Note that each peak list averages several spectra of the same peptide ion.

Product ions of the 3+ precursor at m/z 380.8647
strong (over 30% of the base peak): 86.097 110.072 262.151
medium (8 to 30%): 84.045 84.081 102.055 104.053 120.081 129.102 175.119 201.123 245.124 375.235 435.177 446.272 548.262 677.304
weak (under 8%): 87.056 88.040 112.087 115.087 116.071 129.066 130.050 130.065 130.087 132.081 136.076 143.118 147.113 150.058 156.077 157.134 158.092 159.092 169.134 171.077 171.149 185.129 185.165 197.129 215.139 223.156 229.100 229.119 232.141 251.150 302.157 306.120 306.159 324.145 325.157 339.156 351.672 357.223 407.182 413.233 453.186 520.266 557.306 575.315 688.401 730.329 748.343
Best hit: EWHLEAISR
Confidence: firm
Could also be: n/a
Mods: none
Chemical formula: C51H77N15O15
Calculated monoisotopic mass: 1139.5724 Da
Share of listed intensity explained: 71%
Bonds covered: 7 of 8
Species: Escherichia coli
Order not shown by the fragments: E1-W2
Labelled peaks: 175.119 (y1), 262.151 (y2), 375.235 (y3), 446.272 (y4), 575.315 (y5), 688.401 (y6), 413.233 (y7++), 453.186 (b3), 158.092 (y1-NH3), 245.124 (y2-NH3), 357.223 (y3-H2O), 557.306 (y5-H2O), 435.177 (b3-H2O), 548.262 (b4-H2O), 677.304 (b5-H2O), 339.156 (b5-H2O++), 748.343 (b6-H2O), 102.055 (a1), 157.134 (int AI-CO), 185.129 (int AI), 201.123 (int IS), 223.156 (int HL-CO), 251.150 (int HL), 324.145 (int WH), 84.045 (imm. E-H2O), 86.097 (imm. L/I), 110.072 (imm. H), 112.087 (imm. R-NH3), 159.092 (imm. W)

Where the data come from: This one is from Escherichia coli. Peptides were fragmented with HCD.